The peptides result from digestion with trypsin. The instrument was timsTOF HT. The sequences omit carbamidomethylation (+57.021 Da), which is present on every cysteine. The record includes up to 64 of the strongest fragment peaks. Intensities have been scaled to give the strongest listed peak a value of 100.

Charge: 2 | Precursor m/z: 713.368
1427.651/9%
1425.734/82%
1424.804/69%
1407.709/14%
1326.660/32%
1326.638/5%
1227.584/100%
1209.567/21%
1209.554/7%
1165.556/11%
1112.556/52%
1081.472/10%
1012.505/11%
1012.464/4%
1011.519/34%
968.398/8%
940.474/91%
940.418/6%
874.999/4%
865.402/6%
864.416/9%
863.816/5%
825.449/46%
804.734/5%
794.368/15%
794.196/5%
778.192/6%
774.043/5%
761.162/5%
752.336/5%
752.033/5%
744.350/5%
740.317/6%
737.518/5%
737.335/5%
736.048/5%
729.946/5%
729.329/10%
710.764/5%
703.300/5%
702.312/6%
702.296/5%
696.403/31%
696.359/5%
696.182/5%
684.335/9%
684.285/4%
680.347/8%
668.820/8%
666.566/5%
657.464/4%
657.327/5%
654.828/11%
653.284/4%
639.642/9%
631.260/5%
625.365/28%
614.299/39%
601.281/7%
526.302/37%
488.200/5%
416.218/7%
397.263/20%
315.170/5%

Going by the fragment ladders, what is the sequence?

For the precursor at m/z 713.368 in charge state 2+, the neutral mass is 1424.721 Da.

y-ion ladder, read starting at the C-terminus, from H2O plus a proton (19.018):
y? 397.263: +378.245 = an unread stretch
y? 526.302: +129.039 = E
y? 625.365: +99.063 = V
y? 696.403: +71.038 = A
y? 825.449: +129.046 = E
y? 940.474: +115.025 = D
y? 1011.519: +71.045 = A
y? 1112.556: +101.037 = T
y? 1227.584: +115.028 = D
y? 1326.660: +99.076 = V
From the last y ion to the whole peptide (MH+): 99.07 = V

Sequence with mass gaps: VVDTADEAVE<378.245>.

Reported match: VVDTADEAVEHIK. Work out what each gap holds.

The gap of 378.245 is HIK, calculated 378.238.
Total: 1424.715 Da calculated, 1424.721 Da from the precursor.

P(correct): 0.99
Peak annotations:
- y3, 397.26
- y4, 526.30
- b6, 601.28
- y11^2+, 614.30
- y5, 625.37
- y12-H2O^2+, 654.83
- y6, 696.40
- y7, 825.45
- y8, 940.47
- y9, 1011.52
- y10, 1112.56
- y11-H2O, 1209.57
- y11, 1227.58
- y12, 1326.66